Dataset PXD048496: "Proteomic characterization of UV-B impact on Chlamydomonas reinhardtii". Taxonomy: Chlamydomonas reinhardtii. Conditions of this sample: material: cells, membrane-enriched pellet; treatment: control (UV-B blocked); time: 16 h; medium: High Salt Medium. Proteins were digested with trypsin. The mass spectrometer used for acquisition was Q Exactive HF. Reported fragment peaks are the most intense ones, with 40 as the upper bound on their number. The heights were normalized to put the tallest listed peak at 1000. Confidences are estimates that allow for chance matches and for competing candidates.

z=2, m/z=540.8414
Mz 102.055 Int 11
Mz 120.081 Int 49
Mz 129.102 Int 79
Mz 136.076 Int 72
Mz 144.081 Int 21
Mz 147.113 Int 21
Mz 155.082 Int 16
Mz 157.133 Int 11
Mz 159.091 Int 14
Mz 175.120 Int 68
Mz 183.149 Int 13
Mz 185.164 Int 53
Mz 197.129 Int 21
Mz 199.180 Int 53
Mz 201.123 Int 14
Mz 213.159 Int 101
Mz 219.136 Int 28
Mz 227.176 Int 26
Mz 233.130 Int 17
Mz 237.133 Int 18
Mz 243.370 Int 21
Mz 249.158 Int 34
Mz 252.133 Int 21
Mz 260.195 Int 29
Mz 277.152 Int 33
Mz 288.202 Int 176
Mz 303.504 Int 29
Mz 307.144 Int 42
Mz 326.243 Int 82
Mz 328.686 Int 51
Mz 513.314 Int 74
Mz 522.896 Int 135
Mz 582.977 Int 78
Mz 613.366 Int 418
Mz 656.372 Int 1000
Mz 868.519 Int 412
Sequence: VLLVPAAELR
Chance of being right: 0.98
Lower-ranked matches: none
Modified residues: none
Molecular formula: C50H89N13O13
Mass error: -1.9 ppm
Intensity explained: 61%
Protein: Uncharacterized protein (CHLRE_17g744897v5, A0A2K3CS08)
Protein positions: 201-210
Protein's organism: Chlamydomonas reinhardtii
Precursor neutral mass: 1079.668 Da
Residues the ladder does not order: V1-L2, P5-E8
Marked peaks:
102.06  Imm-E
175.12  y1
185.16  a2
197.13  int VP
199.18  int LL-CO
213.16  b2
227.18  int LL
288.20  y2
326.24  b3
328.69  y6++
656.37  y6
868.52  y8